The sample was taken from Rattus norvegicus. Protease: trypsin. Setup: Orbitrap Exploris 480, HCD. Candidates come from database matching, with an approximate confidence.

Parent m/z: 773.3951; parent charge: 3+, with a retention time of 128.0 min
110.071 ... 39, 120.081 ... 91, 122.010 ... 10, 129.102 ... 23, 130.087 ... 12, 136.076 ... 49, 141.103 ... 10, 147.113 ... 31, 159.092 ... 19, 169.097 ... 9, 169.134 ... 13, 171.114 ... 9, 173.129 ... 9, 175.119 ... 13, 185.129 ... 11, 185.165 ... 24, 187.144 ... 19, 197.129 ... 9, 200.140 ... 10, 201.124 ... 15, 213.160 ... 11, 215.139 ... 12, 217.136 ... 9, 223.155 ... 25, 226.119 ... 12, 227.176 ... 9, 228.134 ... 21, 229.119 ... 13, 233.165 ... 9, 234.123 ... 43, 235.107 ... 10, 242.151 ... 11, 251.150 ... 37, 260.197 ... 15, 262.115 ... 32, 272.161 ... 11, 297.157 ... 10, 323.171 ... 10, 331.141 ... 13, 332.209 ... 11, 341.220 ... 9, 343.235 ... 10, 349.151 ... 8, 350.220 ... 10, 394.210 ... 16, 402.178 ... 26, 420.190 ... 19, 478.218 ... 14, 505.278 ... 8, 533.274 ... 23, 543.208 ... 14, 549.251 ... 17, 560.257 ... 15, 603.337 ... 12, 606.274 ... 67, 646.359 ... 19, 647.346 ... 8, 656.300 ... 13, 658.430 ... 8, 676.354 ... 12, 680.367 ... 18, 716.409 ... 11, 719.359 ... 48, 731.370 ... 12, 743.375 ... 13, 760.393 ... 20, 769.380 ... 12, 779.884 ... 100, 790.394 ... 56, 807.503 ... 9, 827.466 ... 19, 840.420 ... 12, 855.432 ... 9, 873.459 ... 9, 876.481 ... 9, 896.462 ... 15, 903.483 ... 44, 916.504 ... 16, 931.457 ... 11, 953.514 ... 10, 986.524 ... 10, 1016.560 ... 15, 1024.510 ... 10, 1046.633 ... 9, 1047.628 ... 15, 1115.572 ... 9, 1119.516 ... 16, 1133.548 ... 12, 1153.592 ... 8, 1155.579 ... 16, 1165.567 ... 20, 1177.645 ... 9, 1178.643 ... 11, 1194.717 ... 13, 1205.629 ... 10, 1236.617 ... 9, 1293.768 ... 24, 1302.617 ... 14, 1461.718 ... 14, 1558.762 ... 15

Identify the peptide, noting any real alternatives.
#1 NFSAIINPPQAC[Methylthio]ILAIGASEDK (firm, 99%)

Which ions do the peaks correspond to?
120.081 → Imm-F
129.102 → y1-18
130.087 → y1-17
147.113 → y1
171.114 → internal-IG
185.129 → internal-AI
200.140 → internal-IN-28
226.119 → internal-PQ
227.176 → internal-II
228.134 → internal-IN
234.123 → a2
235.107 → internal-FS
242.151 → internal-AIG
262.115 → b2
272.161 → internal-SAI
297.157 → internal-PQA
323.171 → internal-PPQ
331.141 → b3-18
341.220 → internal-IIN
349.151 → b3
394.210 → internal-PPQA
402.178 → b4-18
420.190 → b4
478.218 → y4
505.278 → a5
533.274 → b5
543.208 → internal-PPQAC[Methylthio]
549.251 → y5
606.274 → y6
646.359 → b6
719.359 → y7
731.370 → y14^2
743.375 → b7-17
760.393 → b7
779.884 → y15^2
790.394 → y8
840.420 → b8-17
903.483 → y9
1016.560 → y10
1153.592 → b11
1165.567 → y11
1236.617 → y12
1302.617 → b12
1461.718 → y14
1558.762 → y15